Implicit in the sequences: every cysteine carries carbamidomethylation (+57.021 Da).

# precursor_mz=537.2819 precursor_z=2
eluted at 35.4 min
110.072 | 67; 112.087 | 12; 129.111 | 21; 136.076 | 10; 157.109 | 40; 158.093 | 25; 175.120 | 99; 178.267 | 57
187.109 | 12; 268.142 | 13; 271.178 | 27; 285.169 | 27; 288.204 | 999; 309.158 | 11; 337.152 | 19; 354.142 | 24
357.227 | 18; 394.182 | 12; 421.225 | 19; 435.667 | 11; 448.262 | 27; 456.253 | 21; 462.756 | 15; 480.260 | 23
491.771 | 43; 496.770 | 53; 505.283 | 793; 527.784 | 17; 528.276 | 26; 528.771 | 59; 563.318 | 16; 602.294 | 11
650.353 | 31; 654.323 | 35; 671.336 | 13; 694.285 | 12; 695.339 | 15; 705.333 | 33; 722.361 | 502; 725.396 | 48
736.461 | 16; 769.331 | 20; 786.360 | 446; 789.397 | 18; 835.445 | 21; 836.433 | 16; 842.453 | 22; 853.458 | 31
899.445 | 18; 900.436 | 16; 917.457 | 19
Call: RQPM(+15.99)AADLR (75%) or RQPMASDLR (20%)
The fragments do not clearly separate these candidates.
Fragment ions under the best match:
m/z 175.120: y(1)
m/z 288.204: y(2)
m/z 789.397: y(7)
m/z 917.457: y(8)
m/z 285.169: b(2)
m/z 671.336: b(6)
m/z 786.360: b(7)
m/z 899.445: b(8)
m/z 157.109: y(1)-H2O
m/z 158.093: y(1)-NH3
m/z 271.178: y(2)-NH3
m/z 725.396: y(7)-CH4SO
m/z 853.458: y(8)-CH4SO
m/z 900.436: y(8)-NH3
m/z 268.142: b(2)-NH3
m/z 722.361: b(7)-CH4SO
m/z 769.331: b(7)-NH3
m/z 835.445: b(8)-CH4SO
m/z 505.283: precursor-CH4SO^2
m/z 528.276: precursor-H2O^2
m/z 528.771: precursor-NH3^2
m/z 112.087: Imm-R-NH3

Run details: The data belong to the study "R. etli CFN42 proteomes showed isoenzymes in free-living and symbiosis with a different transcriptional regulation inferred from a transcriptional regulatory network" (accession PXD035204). The sample material stems from Rhizobium etli CFN 42. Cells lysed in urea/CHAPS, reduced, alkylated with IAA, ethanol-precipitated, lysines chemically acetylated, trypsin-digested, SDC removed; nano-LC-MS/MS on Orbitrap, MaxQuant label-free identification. Conditions of this sample: strain: CFN42; material: bacteroids from root nodules; setting: symbiosis with Phaseolus vulgaris; time: 18 days post-inoculation. For digestion, trypsin was used. How were the spectra acquired? On LTQ, using HCD.